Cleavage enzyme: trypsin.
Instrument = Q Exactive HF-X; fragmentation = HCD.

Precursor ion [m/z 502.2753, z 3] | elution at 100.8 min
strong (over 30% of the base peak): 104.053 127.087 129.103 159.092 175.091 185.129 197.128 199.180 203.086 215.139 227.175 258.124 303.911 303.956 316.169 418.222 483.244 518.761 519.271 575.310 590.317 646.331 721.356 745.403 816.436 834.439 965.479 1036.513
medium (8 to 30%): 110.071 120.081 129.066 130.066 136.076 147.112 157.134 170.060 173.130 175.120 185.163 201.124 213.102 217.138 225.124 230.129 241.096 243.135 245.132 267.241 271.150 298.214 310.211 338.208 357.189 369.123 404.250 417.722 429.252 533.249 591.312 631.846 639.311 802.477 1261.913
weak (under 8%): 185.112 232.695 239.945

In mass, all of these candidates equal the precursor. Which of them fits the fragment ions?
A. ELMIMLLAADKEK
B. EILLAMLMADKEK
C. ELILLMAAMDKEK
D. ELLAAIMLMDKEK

Answer: B (EILLAMLMADKEK).

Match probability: 0.99
Peak labels:
ion	m/z
immonium M	104.053
y1-H2O	129.103
y2-NH3++	130.066
y1	147.112
LA-CO internal	157.134
AM-CO internal	175.091
LA internal	185.129
IL-CO internal	199.180
AM internal	203.086
a2	215.139
ML-CO internal	217.138
b2-H2O	225.124
IL internal	227.175
b2	243.135
ML internal	245.132
LLA internal	298.214
LAM internal	316.169
b3-H2O	338.208
y3	404.250
y7++	417.722
LLAM internal	429.252
y8++	483.244
y9++	518.761
y4	519.271
y10++	575.310
y5	590.317
y11++	631.846
y6	721.356
y7-H2O	816.436
y7	834.439
y8	965.479
y9	1036.513